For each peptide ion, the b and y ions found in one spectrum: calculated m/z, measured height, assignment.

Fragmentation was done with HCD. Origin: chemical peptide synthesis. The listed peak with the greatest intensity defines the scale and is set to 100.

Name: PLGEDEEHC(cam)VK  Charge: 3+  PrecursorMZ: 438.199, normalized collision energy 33
• 147.113 = 42 y1
• 211.144 = 22 b2
• 246.181 = 15 y2
• 268.166 = 5 b3
• 272.139 = 21 y4(2+)
• 336.660 = 6 y5(2+)
• 401.182 = 7 y6(2+)
• 406.212 = 54 y3
• 454.193 = 3 b8(2+)
• 458.695 = 36 y7(2+)
• 512.235 = 17 b5
• 523.216 = 14 y8(2+)
• 534.209 = 11 b9(2+)
• 543.271 = 52 y4
• 551.727 = 100 y9(2+)
• 608.269 = 44 y10(2+)
• 641.278 = 3 b6
• 672.313 = 23 y5
• 801.356 = 17 y6
• 907.379 = 3 b8
• 916.383 = 36 y7
• 1045.426 = 8 y8
• 1102.447 = 25 y9

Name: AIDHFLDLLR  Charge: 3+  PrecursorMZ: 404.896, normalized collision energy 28
• 144.605 = 1 y2(2+)
• 175.119 = 21 y1
• 185.128 = 13 b2
• 201.147 = 2 y3(2+)
• 219.111 = 1 b4(2+)
• 288.203 = 27 y2
• 292.645 = 1 b5(2+)
• 401.287 = 45 y3
• 406.701 = 1 b7(2+)
• 437.214 = 8 b4
• 457.266 = 56 y7(2+)
• 514.780 = 100 y8(2+)
• 516.314 = 62 y4
• 571.322 = 37 y9(2+)
• 584.283 = 11 b5
• 629.398 = 47 y5
• 697.367 = 2 b6
• 776.466 = 70 y6
• 812.394 = 7 b7
• 913.525 = 3 y7
• 1028.552 = 1 y8

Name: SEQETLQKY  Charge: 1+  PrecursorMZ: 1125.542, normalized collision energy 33
• 217.082 = 35 b2
• 310.176 = 74 y2
• 345.140 = 81 b3
• 438.235 = 44 y3
• 474.183 = 72 b4
• 551.319 = 38 y4
• 575.231 = 100 b5
• 652.366 = 36 y5
• 688.315 = 66 b6
• 781.409 = 14 y6
• 816.373 = 18 b7
• 909.468 = 17 y7
• 944.468 = 9 b8

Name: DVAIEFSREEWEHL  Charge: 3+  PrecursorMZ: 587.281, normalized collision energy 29
• 132.102 = 76 y1
• 215.103 = 100 b2
• 269.161 = 56 y2
• 286.140 = 49 b3
• 398.203 = 13 y3
• 399.224 = 10 b4
• 584.283 = 7 y4
• 616.788 = 23 y9(2+)
• 681.310 = 47 y10(2+)
• 681.820 = 84 b11(2+)
• 737.852 = 37 y11(2+)
• 773.370 = 98 y12(2+)

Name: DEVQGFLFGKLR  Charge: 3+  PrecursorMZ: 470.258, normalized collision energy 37
• 175.119 = 29 y1
• 237.163 = 2 y4(2+)
• 245.077 = 74 b2
• 288.203 = 13 y2
• 310.698 = 14 y5(2+)
• 344.145 = 4 b3
• 367.240 = 11 y6(2+)
• 416.298 = 8 y3
• 440.774 = 4 y7(2+)
• 469.285 = 13 y8(2+)
• 473.319 = 78 y4
• 533.314 = 4 y9(2+)
• 620.388 = 100 y5
• 733.472 = 39 y6
• 880.540 = 14 y7
• 937.562 = 41 y8
• 1065.620 = 4 y9

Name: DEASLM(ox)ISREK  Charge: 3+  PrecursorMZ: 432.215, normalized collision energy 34
• 147.113 = 94 y1
• 245.077 = 100 b2
• 260.148 = 6 y4(2+)
• 276.155 = 10 y2
• 316.114 = 6 b3
• 316.690 = 9 y5(2+)
• 390.208 = 66 y6(2+)
• 403.146 = 2 b4
• 432.257 = 65 y3
• 446.750 = 53 y7(2+)
• 490.266 = 65 y8(2+)
• 519.289 = 72 y4
• 525.784 = 51 y9(2+)
• 632.373 = 66 y5
• 779.408 = 36 y6
• 892.492 = 5 y7

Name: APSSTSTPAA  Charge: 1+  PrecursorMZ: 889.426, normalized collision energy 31
• 169.097 = 46 b2
• 258.145 = 100 y3
• 343.161 = 18 b4
• 359.193 = 36 y4
• 444.209 = 38 b5
• 632.289 = 36 b7